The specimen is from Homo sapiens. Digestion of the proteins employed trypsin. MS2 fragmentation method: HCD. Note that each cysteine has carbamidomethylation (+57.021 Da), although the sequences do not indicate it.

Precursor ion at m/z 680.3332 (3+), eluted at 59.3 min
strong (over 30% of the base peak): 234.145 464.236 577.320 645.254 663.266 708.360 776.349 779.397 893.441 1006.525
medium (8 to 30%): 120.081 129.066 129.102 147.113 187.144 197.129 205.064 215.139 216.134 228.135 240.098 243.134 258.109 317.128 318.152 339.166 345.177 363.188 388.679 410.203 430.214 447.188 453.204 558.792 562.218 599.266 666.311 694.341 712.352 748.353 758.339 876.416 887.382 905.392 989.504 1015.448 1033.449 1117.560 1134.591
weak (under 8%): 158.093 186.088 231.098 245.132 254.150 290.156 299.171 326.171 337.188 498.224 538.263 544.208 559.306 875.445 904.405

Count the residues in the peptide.
18 residues.

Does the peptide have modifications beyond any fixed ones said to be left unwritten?
Yes - oxidation on M1.

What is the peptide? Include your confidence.
M[Oxidation]GLEDTLEQLNAMITESK [99%]

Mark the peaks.
y1-H2O = 129.102 | y1 = 147.113 | internal NA-CO = 158.093 | internal NA = 186.088 | internal TL-CO = 187.144 | internal TL-H2O = 197.129 | b2 = 205.064 | internal TL = 215.139 | y2-H2O = 216.134 | internal LN = 228.135 | internal TE = 231.098 | y2 = 234.145 | internal EQ-H2O = 240.098 | internal LE = 243.134 | internal MI = 245.132 | b3-CH4SO = 254.150 | internal EQ = 258.109 | a3 = 290.156 | internal LNA = 299.171 | internal NAM = 317.128 | b3 = 318.152 | y3-H2O = 345.177 | y3 = 363.188 | internal LNAM = 430.214 | b4 = 447.188 | y4 = 464.236 | b5-H2O = 544.208 | y10-H2O 2+ = 558.792 | y5-H2O = 559.306 | b5 = 562.218 | y5 = 577.320 | b6-CH4SO = 599.266 | b6-H2O = 645.254 | b6 = 663.266 | y6 = 708.360 | b7-CH4SO = 712.352 | a7 = 748.353 | b7-H2O = 758.339 | b7 = 776.349 | y7 = 779.397 | y8-NH3 = 876.416 | b8-H2O = 887.382 | y8 = 893.441 | b8 = 905.392 | y9-NH3 = 989.504 | y9 = 1006.525 | b9-H2O = 1015.448 | b9 = 1033.449 | y10-NH3 = 1117.560 | y10 = 1134.591

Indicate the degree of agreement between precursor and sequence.
A theoretical m/z of 680.3272 puts the error at +8.8 ppm.